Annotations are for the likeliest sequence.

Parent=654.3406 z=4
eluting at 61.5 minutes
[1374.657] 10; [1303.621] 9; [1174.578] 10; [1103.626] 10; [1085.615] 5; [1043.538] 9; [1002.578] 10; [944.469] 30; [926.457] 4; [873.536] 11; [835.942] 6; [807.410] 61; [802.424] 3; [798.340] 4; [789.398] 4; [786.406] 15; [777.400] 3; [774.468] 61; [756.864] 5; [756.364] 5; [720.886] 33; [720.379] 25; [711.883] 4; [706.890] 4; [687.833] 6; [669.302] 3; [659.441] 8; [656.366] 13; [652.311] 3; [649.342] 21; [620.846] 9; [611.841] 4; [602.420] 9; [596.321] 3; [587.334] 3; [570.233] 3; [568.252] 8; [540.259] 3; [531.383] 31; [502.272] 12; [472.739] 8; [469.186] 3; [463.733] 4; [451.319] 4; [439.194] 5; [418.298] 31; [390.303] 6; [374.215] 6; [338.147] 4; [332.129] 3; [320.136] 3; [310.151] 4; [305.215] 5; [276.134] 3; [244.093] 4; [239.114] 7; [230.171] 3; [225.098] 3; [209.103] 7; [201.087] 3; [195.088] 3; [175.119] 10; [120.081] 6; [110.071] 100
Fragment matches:
- imm(H), 110.071
- y7, 807.410
- b5, 774.468
- b11(2+), 720.886
- b2, 531.383
- b1, 418.298
- y8, 944.469
- y6, 720.379
- y5, 649.342
- b12(2+), 786.406
- b10(2+), 656.366
- y4, 502.272
- b6, 873.536
- b7, 1002.578
- y1, 175.119
- y12, 1374.657
- y10, 1174.578
- b8, 1103.626
- b3, 602.420
- b9(2+), 620.846
- y11, 1303.621
- y9, 1043.538
- b4, 659.441
- y8(2+), 472.739
- TH internal, 239.114
- HA internal, 209.103
- a1, 390.303
- y3, 374.215
- imm(F), 120.081
- b13(2+), 835.942
- y12(2+), 687.833
- b8-H2O, 1085.615
- ETHA internal, 439.194
- y13(2+) isotope, 756.864
- whole tag, 305.215
- y13(2+), 756.364
- y8-H2O(2+), 463.733
- b9-H2O(2+), 611.841
- y8-H2O, 926.457
- AGD internal, 244.093
- b11-H2O(2+), 711.883
- THA internal, 310.151
- HAE internal, 338.147
- y7-H2O, 789.398
- HAEM internal, 469.186
- b12-H2O(2+), 777.400
- AE internal, 201.087
- AEM internal, 332.129
- HS internal, 225.098
- HAE-H2O internal, 320.136
- FQ internal, 276.134
- y11(2+), 652.311
Leading candidate: [TMTpro]-ILAGDVETHAEMVHSAFQAQR, probability 99%
Mods: a TMTpro tag on the N-terminus
Elemental formula: C107[13C]7H181N31[15N]2O35S
Precursor error: +1.5 ppm
Explained intensity: 94%
Backbone bonds with an ion: 19 of 20
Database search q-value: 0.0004
Precursor neutral mass: 2613.333 Da
Residues the ladder does not order: A19-Q20

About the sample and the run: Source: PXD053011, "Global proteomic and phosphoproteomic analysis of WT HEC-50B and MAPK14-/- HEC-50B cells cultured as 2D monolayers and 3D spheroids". Taxon: Homo sapiens. Recorded for this sample: strain: HEC-50B; material: cells; time: 12 days culture; extract: phosphopeptides (Fe-NTA enrichment); mixed conditions: wild type and MAPK14 knockout, 2D monolayer and 3D spheroid; fraction: 2. The protein sample was treated with trypsin for digestion. Spectra from Orbitrap Exploris 480, fragmentation method HCD.